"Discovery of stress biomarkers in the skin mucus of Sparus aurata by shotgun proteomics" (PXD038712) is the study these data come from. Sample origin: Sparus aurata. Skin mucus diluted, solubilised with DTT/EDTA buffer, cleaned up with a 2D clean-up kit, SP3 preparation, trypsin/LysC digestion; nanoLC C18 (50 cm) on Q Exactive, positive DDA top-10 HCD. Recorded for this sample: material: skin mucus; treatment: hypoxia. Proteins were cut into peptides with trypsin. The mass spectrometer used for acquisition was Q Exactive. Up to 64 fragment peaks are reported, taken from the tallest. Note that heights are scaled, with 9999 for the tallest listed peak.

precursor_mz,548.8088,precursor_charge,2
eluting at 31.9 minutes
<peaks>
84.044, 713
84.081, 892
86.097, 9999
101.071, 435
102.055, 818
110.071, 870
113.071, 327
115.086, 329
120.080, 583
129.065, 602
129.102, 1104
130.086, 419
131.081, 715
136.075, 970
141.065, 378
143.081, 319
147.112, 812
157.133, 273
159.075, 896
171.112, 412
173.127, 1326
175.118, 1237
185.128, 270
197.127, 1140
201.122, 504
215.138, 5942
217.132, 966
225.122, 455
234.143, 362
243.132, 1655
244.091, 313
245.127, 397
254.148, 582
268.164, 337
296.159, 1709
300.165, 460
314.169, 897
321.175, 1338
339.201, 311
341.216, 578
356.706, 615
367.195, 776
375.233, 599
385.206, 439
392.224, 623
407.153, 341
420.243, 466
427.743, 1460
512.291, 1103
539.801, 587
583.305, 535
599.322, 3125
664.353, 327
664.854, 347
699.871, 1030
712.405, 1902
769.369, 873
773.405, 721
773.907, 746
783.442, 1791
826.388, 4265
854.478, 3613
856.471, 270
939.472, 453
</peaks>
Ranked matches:
1. EIAALSHTVR	0.70
2. EIAAISHTVR	0.30
The sequence fits with Ile and with Leu.
Observed mass: 1095.603 Da
Labelled peaks under the best match:
y1+ 175.118
y3+ 375.233
y4+ 512.291
y5+ 599.322
y5++ 300.165
y6+ 712.405
y6++ 356.706
y7+ 783.442
y7++ 392.224
y8+ 854.478
y8++ 427.743
b2+ 243.132
b3+ 314.169
b4+ 385.206
b2-H2O+ 225.122
b3-H2O+ 296.159
b4-H2O+ 367.195
a1+ 102.055
a2+ 215.138
p-H2O++ 539.801
internal AA-CO 115.086
internal AA 143.081
internal IA-CO 157.133
internal LS-CO 173.127
internal IA 185.128
internal LS 201.122
imm E-H2O 84.044
imm L/I 86.097
imm H 110.071
Looks chimeric with: ASIGGEYVSSK [z=2] - y1+ 147.112, b2+ 159.075, y2+ 234.143, y3+ 321.175, y4+ 420.243, y5+ 583.305, y7+ 769.369, y8+ 826.388, y9+ 939.472